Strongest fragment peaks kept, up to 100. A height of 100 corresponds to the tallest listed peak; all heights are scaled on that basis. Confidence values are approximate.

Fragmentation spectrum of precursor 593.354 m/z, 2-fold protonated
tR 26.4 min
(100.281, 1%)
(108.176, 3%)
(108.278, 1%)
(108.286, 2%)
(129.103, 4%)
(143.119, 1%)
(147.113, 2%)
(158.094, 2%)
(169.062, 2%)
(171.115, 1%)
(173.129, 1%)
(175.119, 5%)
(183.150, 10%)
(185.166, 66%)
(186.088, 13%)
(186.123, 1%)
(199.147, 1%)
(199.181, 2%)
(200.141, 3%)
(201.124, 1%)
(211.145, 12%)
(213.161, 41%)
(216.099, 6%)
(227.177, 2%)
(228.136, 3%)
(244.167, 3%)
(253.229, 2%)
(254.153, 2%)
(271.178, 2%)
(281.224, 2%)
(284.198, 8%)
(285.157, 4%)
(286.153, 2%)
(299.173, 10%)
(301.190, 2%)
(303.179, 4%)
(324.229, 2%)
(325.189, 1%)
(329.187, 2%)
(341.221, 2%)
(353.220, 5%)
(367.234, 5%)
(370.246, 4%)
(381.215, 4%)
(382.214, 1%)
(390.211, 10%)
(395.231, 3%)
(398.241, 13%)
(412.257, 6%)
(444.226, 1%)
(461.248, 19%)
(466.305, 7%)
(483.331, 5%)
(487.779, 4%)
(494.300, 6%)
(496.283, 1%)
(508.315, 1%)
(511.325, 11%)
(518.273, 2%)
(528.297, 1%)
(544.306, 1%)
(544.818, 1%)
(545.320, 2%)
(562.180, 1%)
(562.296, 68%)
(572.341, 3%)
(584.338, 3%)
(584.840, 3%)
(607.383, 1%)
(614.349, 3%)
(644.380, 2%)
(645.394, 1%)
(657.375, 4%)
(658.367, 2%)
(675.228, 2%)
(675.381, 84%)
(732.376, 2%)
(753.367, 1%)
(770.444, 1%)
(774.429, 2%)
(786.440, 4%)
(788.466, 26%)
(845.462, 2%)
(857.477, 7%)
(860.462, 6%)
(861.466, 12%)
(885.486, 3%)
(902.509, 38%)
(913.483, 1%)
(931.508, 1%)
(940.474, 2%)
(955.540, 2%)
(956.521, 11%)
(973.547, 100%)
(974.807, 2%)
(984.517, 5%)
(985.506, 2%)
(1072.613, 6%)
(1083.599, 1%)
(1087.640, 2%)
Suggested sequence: LVANLLTASGAR
Conf.: 70%
Other contenders: LVANLITASGAR (25%)
The I/L forms fit the peaks equally well.
Fragment ions for the leading candidate:
175.119  y1 +R
303.179  y3 +GA
390.211  y4 +S
461.248  y5 +A
562.296  y6 +T
675.381  y7 +L
788.466  y8 +L
902.509  y9 +N
973.547  y10 +A
1072.613  y11 +V
213.161  b2 +LV
284.198  b3 +A
398.241  b4 +N
511.325  b5 +L
158.094  y1-17
286.153  y3-17
444.226  y5-17
657.375  y7-18
329.187  y7-18^2
885.486  y9-17
955.540  y10-18
956.521  y10-17
528.297  y11-17^2
381.215  b4-17
494.300  b5-17
607.383  b6-17
185.166  a2
370.246  a4
483.331  a5
584.840  precursor-17^2
143.119  VA-28 internal
171.115  VA internal
186.088  AN internal
199.181  LL-28 internal
200.141  NL-28 internal
216.099  ASG internal
227.177  LL internal
228.136  NL internal
285.157  VAN internal
299.173  ANL internal
341.221  NLL internal
412.257  ANLL internal

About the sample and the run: Sample source (organism): Desulfofundulus sp. TPOSR. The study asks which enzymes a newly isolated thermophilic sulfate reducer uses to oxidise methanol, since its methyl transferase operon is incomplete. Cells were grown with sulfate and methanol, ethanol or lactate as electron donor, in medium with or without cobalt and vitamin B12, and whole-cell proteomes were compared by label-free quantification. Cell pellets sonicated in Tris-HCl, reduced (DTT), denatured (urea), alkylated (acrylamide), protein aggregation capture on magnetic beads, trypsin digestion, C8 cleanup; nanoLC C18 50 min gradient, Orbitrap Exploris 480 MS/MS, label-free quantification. Sample details: strain: TPOSR (DSM 110707); genome: GCF_011393055.1; material: cells; treatment: lactate (20 mM) as electron donor; time: mid-exponential phase. Protein digestion was performed with trypsin. Acquisition details: instrument Orbitrap Exploris 480, fragmentation HCD.